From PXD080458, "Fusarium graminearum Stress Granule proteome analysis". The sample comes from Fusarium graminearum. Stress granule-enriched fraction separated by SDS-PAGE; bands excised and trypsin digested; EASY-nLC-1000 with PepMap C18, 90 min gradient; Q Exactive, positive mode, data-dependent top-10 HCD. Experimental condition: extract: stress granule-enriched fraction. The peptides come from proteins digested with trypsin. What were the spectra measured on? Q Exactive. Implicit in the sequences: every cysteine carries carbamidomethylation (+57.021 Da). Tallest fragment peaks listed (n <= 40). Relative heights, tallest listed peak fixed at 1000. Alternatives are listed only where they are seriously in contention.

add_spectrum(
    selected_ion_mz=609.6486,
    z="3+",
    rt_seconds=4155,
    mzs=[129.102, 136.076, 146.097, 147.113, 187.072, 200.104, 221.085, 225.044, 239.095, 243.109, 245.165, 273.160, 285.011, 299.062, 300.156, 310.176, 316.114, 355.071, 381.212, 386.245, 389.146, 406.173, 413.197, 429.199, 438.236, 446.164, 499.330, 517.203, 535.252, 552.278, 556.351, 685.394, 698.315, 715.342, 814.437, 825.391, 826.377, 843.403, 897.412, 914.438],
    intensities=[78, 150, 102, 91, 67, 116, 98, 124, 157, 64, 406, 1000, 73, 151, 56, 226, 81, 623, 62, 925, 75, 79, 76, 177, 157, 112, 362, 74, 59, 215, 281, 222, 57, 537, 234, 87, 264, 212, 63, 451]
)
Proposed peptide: [Delta:H(2)C(2)]-VFILGEEVAQYNGAYK (90%)
Mods: an acetaldehyde adduct on the N-terminus; Intensity explained: 79%; Bonds covered: 14 of 15; Order taken from the database: V1-F2
Matched peaks: 129.102 [y1-H2O], 136.076 [Y immonium], 147.113 [y1], 187.072 [int(GE)], 200.104 [int(AQ)], 243.109 [int(NGA)], 245.165 [a2], 273.160 [b2], 300.156 [int(LGE)], 310.176 [y2], 316.114 [int(GEE)], 381.212 [y3], 386.245 [b3], 406.173 [int(QYN)], 429.199 [int(LGEE)], 438.236 [y4], 499.330 [b4], 535.252 [y5-NH3], 552.278 [y5], 556.351 [b5], 685.394 [b6], 698.315 [y6-NH3], 715.342 [y6], 814.437 [b7], 826.377 [y7-NH3], 843.403 [y7], 897.412 [y8-NH3], 914.438 [y8]